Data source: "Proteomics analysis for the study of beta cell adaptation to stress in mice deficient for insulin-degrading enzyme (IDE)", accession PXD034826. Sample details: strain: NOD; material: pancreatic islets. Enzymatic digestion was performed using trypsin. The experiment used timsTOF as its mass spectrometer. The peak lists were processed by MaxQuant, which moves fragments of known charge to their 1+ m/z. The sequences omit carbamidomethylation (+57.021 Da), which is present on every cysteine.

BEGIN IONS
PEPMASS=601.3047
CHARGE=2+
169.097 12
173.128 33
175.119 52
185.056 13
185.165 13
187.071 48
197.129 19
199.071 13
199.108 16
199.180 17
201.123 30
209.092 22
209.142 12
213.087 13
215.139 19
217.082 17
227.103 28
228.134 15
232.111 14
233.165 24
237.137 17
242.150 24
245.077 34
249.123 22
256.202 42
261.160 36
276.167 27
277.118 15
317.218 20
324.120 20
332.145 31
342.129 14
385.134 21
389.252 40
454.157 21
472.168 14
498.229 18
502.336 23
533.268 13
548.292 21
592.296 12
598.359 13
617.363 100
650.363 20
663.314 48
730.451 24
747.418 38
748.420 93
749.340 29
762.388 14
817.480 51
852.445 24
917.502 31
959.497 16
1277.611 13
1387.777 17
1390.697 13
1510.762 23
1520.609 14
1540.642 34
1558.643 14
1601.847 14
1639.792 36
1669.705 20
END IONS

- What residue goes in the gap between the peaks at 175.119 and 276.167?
  The distance between the peaks is 101.048, which fits the residue mass of threonine (T), 101.048.

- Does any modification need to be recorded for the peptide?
  Yes. Mods: cyclisation to pyroglutamate on the N-terminus.

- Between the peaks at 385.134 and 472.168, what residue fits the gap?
  The separation is 87.034, consistent with serine (S) at residue mass 87.032.

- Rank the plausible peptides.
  {"(pyro)-QSGESIDIITR": 0.99}

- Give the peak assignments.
  175.12 → y1
199.07 → b2
276.17 → y2
385.13 → b4
389.25 → y3
454.16 → b5-H2O
472.17 → b5
502.34 → y4
617.36 → y5
730.45 → y6
817.48 → y7

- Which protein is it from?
  DNA damage-binding protein 1 (Ddb1, Q3U1J4), residues 93 to 103.

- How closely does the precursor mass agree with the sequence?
  Taking 601.3066 as the calculated m/z, the error equals -3.1 ppm.

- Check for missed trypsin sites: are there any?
  Missed sites: 0.